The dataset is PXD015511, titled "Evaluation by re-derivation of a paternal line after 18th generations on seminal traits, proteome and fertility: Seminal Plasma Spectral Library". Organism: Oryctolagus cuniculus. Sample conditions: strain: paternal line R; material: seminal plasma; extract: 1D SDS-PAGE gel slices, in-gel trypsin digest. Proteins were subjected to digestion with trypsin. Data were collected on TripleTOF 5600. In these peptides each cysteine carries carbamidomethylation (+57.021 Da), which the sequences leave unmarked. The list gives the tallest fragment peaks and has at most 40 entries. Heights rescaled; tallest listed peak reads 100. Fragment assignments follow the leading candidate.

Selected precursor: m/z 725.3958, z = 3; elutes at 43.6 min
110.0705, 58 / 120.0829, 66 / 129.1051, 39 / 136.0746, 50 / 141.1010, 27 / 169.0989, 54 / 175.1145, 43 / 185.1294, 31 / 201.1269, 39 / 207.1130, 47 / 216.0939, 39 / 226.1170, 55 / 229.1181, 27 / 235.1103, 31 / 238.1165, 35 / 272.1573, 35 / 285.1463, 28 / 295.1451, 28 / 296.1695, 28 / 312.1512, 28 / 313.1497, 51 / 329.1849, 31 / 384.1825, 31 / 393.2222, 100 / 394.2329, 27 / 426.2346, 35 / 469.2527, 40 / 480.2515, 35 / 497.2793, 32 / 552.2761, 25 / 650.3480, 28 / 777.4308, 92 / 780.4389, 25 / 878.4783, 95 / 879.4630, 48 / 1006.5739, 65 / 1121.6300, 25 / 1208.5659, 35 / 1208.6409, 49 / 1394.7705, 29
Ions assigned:
120.0829,imm F
141.1010,a2
169.0989,b2
185.1294,internal-LA
238.1165,b3-18
329.1849,internal-SQL
384.1825,b4
393.2222,y3
426.2346,internal-PSQL
480.2515,b5-17
497.2793,b5
650.3480,b7-17
777.4308,y7
878.4783,y8
1006.5739,y9
1208.6409,y11
Candidate peptides:
1. APSQLAVLSVSDKTGLVDFAR, probable, 90%
Explained intensity: 48% | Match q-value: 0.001 | Protein: Bifunctional purine biosynthesis protein ATIC (ATIC, U3KMZ3) | Species: Oryctolagus cuniculus | Neutral mass: 2173.166 Da